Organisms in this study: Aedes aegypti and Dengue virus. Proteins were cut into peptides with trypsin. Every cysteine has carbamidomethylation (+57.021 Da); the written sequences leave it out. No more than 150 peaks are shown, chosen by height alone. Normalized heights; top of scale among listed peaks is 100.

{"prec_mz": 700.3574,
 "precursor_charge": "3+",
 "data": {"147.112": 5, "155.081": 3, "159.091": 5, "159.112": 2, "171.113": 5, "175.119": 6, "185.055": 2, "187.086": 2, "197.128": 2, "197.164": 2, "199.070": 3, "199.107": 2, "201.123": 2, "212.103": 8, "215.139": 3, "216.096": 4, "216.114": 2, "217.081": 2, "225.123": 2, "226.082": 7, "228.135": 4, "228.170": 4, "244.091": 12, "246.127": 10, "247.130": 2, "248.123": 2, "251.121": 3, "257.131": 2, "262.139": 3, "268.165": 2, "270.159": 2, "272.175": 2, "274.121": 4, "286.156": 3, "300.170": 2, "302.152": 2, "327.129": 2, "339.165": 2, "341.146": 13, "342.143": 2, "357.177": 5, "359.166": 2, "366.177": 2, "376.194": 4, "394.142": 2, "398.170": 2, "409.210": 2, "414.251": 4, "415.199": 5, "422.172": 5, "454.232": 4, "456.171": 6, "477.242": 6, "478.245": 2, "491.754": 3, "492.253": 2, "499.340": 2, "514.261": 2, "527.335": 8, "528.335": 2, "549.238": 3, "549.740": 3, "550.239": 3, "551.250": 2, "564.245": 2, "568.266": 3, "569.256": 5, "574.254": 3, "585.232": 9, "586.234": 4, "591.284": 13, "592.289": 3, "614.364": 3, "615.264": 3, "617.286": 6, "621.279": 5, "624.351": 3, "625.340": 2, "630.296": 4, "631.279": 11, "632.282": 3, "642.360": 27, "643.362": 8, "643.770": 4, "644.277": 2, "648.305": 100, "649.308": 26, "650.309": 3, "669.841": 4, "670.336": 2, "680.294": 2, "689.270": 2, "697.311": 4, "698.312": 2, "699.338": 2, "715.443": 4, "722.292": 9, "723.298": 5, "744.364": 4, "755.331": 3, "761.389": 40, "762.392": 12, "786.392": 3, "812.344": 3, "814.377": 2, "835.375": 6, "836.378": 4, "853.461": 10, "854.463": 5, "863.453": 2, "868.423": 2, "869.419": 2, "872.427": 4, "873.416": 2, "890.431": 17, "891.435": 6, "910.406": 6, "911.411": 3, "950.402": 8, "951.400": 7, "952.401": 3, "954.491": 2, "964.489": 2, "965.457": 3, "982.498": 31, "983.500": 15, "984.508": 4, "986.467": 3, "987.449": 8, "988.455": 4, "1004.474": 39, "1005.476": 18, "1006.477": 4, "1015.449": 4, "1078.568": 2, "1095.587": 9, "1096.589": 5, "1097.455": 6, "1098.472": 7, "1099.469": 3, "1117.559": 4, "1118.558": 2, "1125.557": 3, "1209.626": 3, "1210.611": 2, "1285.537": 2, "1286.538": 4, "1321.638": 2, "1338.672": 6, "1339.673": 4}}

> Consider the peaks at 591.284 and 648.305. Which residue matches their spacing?
Gap 57.021: glycine (G), residue mass 57.021.

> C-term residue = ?
Arginine, R.

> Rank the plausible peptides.
* KVWLDPNEINEIGNTNSR	99%

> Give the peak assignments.
175.119 y1 | 376.194 y3 | 477.242 y4 | 591.284 y5 | 648.305 y6 | 761.389 y7 | 890.431 y8 | 1004.474 y9 | 1117.559 y10 | 228.170 b2 | 414.251 b3 | 527.335 b4 | 642.360 b5 | 853.461 b7 | 982.498 b8 | 491.754 b8²⁺ | 1095.587 b9 | 1209.626 b10 | 1338.672 b11 | 669.841 b11²⁺ | 359.166 y3-NH3 | 574.254 y5-NH3 | 630.296 y6-H2O | 631.279 y6-NH3 | 744.364 y7-NH3 | 872.427 y8-H2O | 986.467 y9-H2O | 987.449 y9-NH3 | 624.351 b5-H2O | 625.340 b5-NH3 | 964.489 b8-H2O | 1078.568 b9-NH3 | 1321.638 b11-NH3 | 499.340 a4 | 614.364 a5 | 171.113 int(IG) | 212.103 int(PN) | 216.096 int(NT) | 226.082 int(NE-H2O) | 228.135 int(IN) | 244.091 int(NE) | 272.175 int(WL-CO) | 286.156 int(VW) | 300.170 int(WL) | 327.129 int(DPN) | 339.165 int(NEI-H2O) | 341.146 int(PNE) | 357.177 int(NEI) | 415.199 int(WLD) | 454.232 int(PNEI) | 456.171 int(DPNE) | 697.311 int(PNEINE) | 159.091 imm. W | 478.245 y4 M+1 | 492.253 b8²⁺ M+1 | 528.335 b4 M+1 | 592.289 y5 M+1 | 632.282 y6-NH3 M+1 | 643.362 b5 M+1 | 649.308 y6 M+1 | 650.309 y6 M+2 | 698.312 int(PNEINE) M+1 | 762.392 y7 M+1 | 854.463 b7 M+1 | 891.435 y8 M+1 | 983.500 b8 M+1 | 984.508 b8 M+2 | 988.455 y9-NH3 M+1 | 1005.476 y9 M+1 | 1006.477 y9 M+2 | 1096.589 b9 M+1 | 1118.558 y10 M+1 | 1339.673 b11 M+1

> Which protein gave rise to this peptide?
Ribosomal protein L19 (5576744, Q1HR74, Aedes aegypti), residues 21 to 38.

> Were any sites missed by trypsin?
1, after K1.